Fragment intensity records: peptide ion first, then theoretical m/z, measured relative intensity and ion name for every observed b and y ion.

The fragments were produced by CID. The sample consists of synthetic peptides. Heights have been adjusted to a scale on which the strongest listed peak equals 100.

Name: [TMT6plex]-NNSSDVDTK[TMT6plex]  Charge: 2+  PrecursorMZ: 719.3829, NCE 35
344.213	13	b1
376.276	6	y1
403.727	2	y5 2+
458.256	8	b2
477.323	100	y2
490.759	6	y7 2+
545.288	7	b3
547.780	5	y8 2+
592.350	3	y3
632.320	8	b4
691.419	61	y4
747.347	59	b5
846.415	7	b6
893.478	8	y6
961.442	89	b7
980.510	7	y7
1062.490	4	b8
1094.553	19	y8

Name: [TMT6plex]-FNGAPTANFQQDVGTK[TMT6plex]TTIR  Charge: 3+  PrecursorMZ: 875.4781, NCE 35
288.203	2	y2
377.239	9	b1
389.251	3	y3
424.282	4	y5 2+
474.806	3	y6 2+
490.298	7	y4
491.282	12	b2
503.316	8	y7 2+
548.303	20	b3
552.851	100	y8 2+
610.364	7	y9 2+
619.340	62	b4
674.393	7	y10 2+
716.393	4	b5
738.423	7	y11 2+
811.957	17	y12 2+
817.441	18	b6
847.556	9	y5
888.478	15	b7
904.497	7	y14 2+
948.604	8	y6
955.021	3	y15 2+
1002.521	27	b8
1003.547	76	y16 2+
1005.625	34	y7
1039.066	12	y17 2+
1067.576	28	y18 2+
1104.694	24	y8
1118.592	3	b17 2+
1124.598	33	y19 2+
1149.589	11	b9
1169.116	7	b18 2+
1219.721	15	y9
1225.658	27	b19 2+
1277.648	8	b10
1347.779	9	y10
1405.706	2	b11
1475.838	4	y11
1520.733	25	b12
1619.802	2	b13
1622.906	1	y12
1736.949	1	y13

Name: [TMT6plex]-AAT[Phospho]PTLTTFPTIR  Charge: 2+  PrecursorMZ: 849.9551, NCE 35
301.207	5	b1
372.244	4	b2
486.303	5	y4
553.258	4	b3
633.372	3	y5
650.311	1	b4
734.420	5	y6
751.359	2	b5
835.467	7	y7
948.551	4	y8
1146.652	100	y10
1213.607	2	b9
1310.660	1	b10
1398.703	1	y12
1524.791	1	b12

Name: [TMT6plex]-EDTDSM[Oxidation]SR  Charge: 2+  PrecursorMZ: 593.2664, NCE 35
474.240	42	b2
496.218	58	y4
575.287	25	b3
690.314	100	b4
712.293	25	y6

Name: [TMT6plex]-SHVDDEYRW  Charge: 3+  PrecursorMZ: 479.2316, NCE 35
205.097	5	y1
227.634	15	b2 2+
277.168	14	b3 2+
317.202	4	b1
334.682	55	b4 2+
361.198	4	y2
392.195	39	b5 2+
454.261	100	b2
456.717	25	b6 2+
491.717	4	y7 2+
524.262	25	y3
538.248	2	b7 2+
553.330	4	b3
560.246	1	y8 2+
616.299	4	b8 2+
653.304	17	y4
668.357	2	b4
768.331	31	y5
883.358	46	y6
982.427	3	y7

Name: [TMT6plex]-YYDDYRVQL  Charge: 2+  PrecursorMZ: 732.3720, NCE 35
393.234	3	b1
553.261	6	b6 2+
556.297	2	b2
602.795	2	b7 2+
666.825	6	b8 2+
671.324	22	b3
678.393	100	y5
786.351	92	b4
793.420	16	y6
908.447	2	y7
949.414	2	b5
1071.510	4	y8

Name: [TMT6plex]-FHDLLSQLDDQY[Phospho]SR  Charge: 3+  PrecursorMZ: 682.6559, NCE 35
257.652	5	b2 2+
262.151	6	y2
315.166	37	b3 2+
317.123	2	y4 2+
371.708	58	b4 2+
374.637	3	y5 2+
377.239	14	b1
428.250	39	b5 2+
432.150	5	y6 2+
471.766	23	b6 2+
488.692	9	y7 2+
505.181	25	y3
514.298	13	b2
535.795	81	b7 2+
552.721	17	y8 2+
592.337	52	b8 2+
596.238	29	y9 2+
629.324	44	b3
633.239	34	y4
649.851	67	b9 2+
652.780	38	y10 2+
707.364	19	b10 2+
709.322	8	y11 2+
742.409	29	b4
748.266	44	y5
766.835	4	y12 2+
771.393	17	b11 2+
835.365	5	y13 2+
855.493	36	b5
863.293	100	y6
892.908	10	b12 2+
936.424	16	b13 2+
942.525	11	b6
976.377	41	y7
1070.583	7	b7
1104.436	2	y8
1183.667	2	b8
1191.468	21	y9
1304.552	3	y10
1417.636	1	y11

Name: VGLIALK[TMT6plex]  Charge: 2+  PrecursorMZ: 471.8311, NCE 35
270.181	22	b3
337.244	8	y4 2+
376.276	100	y1
383.265	43	b4
393.786	16	y5 2+
422.297	2	y6 2+
454.302	78	b5
489.360	87	y2
560.397	100	y3
567.386	56	b6
673.481	15	y4
786.565	2	y5

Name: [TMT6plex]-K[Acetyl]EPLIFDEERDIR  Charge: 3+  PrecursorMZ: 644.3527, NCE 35
288.203	15	y2
529.318	2	b2
764.914	1	b10 2+
822.428	100	b11 2+
852.539	1	b5
878.970	1	b12 2+
1114.635	2	b7

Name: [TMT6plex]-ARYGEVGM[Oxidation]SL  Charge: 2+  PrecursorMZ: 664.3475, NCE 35
219.134	16	y2
301.207	7	b1
366.169	3	y3
403.722	60	b5 2+
423.191	5	y4
453.256	21	b6 2+
457.308	16	b2
481.766	17	b7 2+
514.247	5	y9 2+
522.259	19	y5
555.284	100	b8 2+
598.800	81	b9 2+
620.372	31	b3
651.302	3	y6
677.393	5	b4
708.323	2	y7
806.436	38	b5
871.387	9	y8
905.504	31	b6
962.526	21	b7
1027.488	5	y9
1109.561	16	b8

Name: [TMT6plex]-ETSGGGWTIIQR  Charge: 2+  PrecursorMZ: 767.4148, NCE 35
303.178	5	y2
359.213	70	b1
416.262	37	y3
460.260	39	b2
465.761	4	y8 2+
494.272	18	y9 2+
529.346	26	y4
537.788	7	y10 2+
547.292	19	b3
588.312	7	y11 2+
604.314	14	b4
630.393	11	y5
661.335	30	b5
718.357	30	b6
816.473	9	y6
873.494	12	y7
904.436	21	b7
930.516	11	y8
987.537	46	y9
1005.484	39	b8
1074.569	58	y10
1118.568	37	b9
1175.617	100	y11
1231.652	26	b10
1359.711	54	b11

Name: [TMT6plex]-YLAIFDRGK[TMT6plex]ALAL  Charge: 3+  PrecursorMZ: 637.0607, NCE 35
393.234	13	b1
479.324	100	y7 2+
506.318	13	b2
536.837	3	y8 2+
554.821	12	b7 2+
577.355	23	b3
583.332	1	b8 2+
610.372	5	y9 2+
666.914	8	y10 2+
690.439	26	b4
702.432	15	y11 2+
744.518	3	y5
758.974	45	y12 2+
761.961	5	b9 2+
797.479	5	b10 2+
801.540	17	y6
837.507	8	b5
854.022	4	b11 2+
889.540	3	b12 2+
952.534	38	b6
957.641	2	y7
1072.668	1	y8
1219.736	1	y9

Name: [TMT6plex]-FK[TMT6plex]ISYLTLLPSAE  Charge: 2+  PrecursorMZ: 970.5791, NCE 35
403.182	12	y4
516.266	4	y5
605.884	5	b6 2+
656.407	30	b7 2+
712.950	74	b8 2+
730.398	2	y7
734.497	1	b2
769.492	100	b9 2+
782.463	2	y12 2+
818.018	4	b10 2+
843.482	1	y8
847.581	5	b3
861.534	11	b11 2+
897.052	2	b12 2+
934.613	3	b4
1097.676	2	b5
1210.760	5	b6
1311.808	3	b7
1424.892	9	b8
1537.976	31	b9